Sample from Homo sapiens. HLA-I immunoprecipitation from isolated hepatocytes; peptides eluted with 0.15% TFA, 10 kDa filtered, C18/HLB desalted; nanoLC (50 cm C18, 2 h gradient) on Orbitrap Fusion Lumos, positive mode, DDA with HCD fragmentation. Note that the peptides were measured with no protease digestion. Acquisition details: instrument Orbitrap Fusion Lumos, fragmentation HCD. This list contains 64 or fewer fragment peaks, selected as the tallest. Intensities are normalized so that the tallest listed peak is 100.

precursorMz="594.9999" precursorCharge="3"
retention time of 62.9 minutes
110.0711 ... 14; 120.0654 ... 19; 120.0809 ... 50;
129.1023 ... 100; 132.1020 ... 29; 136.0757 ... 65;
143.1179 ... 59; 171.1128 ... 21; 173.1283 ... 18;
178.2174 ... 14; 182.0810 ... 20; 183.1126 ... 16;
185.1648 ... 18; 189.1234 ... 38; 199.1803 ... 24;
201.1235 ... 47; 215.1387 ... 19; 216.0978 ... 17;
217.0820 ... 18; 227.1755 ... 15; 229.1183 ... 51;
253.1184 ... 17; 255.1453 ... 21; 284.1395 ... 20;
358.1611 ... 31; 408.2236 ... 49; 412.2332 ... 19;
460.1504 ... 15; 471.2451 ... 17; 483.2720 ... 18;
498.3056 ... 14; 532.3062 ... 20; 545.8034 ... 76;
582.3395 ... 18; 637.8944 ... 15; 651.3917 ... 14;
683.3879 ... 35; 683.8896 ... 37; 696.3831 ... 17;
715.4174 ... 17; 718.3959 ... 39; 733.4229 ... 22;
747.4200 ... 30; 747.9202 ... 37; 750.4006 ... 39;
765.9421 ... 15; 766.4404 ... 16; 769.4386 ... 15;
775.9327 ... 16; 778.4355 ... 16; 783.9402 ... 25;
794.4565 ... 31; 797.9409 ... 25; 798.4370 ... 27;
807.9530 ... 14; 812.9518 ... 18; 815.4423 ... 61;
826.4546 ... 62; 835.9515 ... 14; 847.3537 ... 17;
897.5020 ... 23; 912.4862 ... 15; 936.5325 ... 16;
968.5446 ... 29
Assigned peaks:
- 120.0654: y1
- 532.3062: y5
- 718.3959: y6
- 815.4423: y7
- 408.2236: y7^2
- 229.1183: b2
- 358.1611: b3
- 471.2451: b4
- 769.4386: b7
- 897.5020: b8
- 968.5446: b9
- 216.0978: y2-H2O
- 217.0820: y2-NH3
- 766.4404: b14-H2O^2
- 201.1235: a2
- 412.2332: int(PWK)
- 483.2720: int(APWK)
- 582.3395: int(PWKAV)
- 696.3831: int(PWKAVN)
Ranking:
* LDELKVAQAPWKAVNT (very high, 99%)
Modified residues: none
From protein: Carbamoyl-phosphate synthase [ammonia], mitochondrial (CPS1, P31327)
Taxon: Homo sapiens